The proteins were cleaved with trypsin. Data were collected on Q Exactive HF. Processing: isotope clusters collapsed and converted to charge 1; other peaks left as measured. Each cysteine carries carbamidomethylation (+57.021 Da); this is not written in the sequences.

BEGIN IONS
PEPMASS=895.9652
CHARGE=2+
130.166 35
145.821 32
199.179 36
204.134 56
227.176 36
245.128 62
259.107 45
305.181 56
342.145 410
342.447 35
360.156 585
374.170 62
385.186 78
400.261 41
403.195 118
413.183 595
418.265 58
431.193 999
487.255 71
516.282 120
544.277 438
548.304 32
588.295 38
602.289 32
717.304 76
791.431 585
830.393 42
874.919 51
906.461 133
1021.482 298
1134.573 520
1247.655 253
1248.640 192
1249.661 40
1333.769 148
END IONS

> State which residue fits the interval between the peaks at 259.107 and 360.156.
The residue matching the gap of 101.049 is threonine (T), residue mass 101.048.

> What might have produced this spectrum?
[-17.0265]-QFTAIIIDDPFELTGK 0.99

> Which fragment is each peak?
y2+ +GK	204.134
y3+ +T	305.181
y4+ +L	418.265
y7+ +PFE	791.431
y8+ +D	906.461
y9+ +D	1021.482
y10+ +I	1134.573
y11+ +I	1247.655
b2+ +[-17.0265]-QF	259.107
b3+ +T	360.156
b4+ +A	431.193
b5+ +I	544.277
y4-H2O+	400.261
b3-H2O+	342.145
b4-H2O+	413.183
a4+	403.195
a5+	516.282
int. II-CO	199.179
int. II	227.176
int. PF	245.128
int. PFE	374.170
int. PFEL	487.255

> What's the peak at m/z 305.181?
m/z 305.181, ion y3+, the last 3 residues (TGK), charge 1+.